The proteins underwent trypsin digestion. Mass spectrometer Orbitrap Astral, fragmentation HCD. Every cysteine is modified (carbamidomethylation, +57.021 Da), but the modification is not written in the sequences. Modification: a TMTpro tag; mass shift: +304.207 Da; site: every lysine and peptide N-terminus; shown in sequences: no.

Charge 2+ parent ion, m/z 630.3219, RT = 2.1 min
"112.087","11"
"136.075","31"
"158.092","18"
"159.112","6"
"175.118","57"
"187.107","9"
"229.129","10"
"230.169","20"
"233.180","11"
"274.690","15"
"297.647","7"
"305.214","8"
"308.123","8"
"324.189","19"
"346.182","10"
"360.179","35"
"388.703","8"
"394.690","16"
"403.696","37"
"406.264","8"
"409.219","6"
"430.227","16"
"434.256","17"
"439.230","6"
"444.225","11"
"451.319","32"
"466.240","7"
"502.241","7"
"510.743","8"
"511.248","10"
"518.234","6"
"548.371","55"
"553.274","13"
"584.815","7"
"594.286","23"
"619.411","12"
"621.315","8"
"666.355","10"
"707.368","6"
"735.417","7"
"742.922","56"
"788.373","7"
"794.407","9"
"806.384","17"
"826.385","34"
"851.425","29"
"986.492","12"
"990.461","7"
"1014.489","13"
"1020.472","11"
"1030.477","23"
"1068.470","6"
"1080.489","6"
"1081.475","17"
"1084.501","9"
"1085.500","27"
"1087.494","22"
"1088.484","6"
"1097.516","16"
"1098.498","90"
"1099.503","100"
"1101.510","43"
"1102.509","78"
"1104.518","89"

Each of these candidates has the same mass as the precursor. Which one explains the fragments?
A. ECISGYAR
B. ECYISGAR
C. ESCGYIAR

Pick A, ECISGYAR. Matches (b and y ions) = 12 for A, 6 for B and 4 for C.

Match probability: 99%
Assignments: 112.087 = immonium R-NH3; 136.075 = immonium Y; 158.092 = y1-NH3; 175.118 = y1; 229.129 = y2-NH3; 305.214 = intact tag; 308.123 = internal SGY; 406.264 = a1; 409.219 = y3; 434.256 = b1; 466.240 = y4; 553.274 = y5; 594.286 = b2; 621.315 = precursor-H2O 2+; 666.355 = y6; 707.368 = b3; 794.407 = b4; 826.385 = y7; 851.425 = b5; 986.492 = a6; 1014.489 = b6